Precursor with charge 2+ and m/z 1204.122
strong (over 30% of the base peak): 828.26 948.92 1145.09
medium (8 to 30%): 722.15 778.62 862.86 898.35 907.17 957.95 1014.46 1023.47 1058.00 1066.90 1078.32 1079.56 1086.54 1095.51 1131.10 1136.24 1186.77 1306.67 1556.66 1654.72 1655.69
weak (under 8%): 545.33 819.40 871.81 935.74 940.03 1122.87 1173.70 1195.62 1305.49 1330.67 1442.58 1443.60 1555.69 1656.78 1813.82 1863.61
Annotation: 545.33 b(3), 722.15 b(11)^2+, 778.62 b(12)^2+, 828.26 b(13)^2+, 871.81 b(14)^2+, 907.17 b(15)^2+, 935.74 a(7), 1066.90 b(18)^2+, 1078.32 b(8), 1145.09 b(20)^2+, 1173.70 b(9)-H2O, 1305.49 b(10), 1442.58 b(11), 1555.69 b(12), 1654.72 b(13)
Interpretation: (+229.16)-LTTPTYGDLNHLVSATMSGVT (near certain, 99%)
Modified residues: a TMT 6/10/11-plex tag on the N-terminus | Chemical formula: C102[13C]4H172N25[15N]O35S | Monoisotopic mass: 2406.2304 Da | Matched intensity: 44% | Bond coverage: 10 of 20

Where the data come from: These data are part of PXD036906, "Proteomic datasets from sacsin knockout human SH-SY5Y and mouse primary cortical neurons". Organism: Mus musculus. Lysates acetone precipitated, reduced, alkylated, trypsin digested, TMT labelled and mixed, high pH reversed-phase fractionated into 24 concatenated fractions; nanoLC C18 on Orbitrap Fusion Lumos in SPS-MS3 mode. Digestion was done with trypsin. The spectra were recorded with CID fragmentation. Fragments were measured at unit resolution, so match them within 0.5 m/z.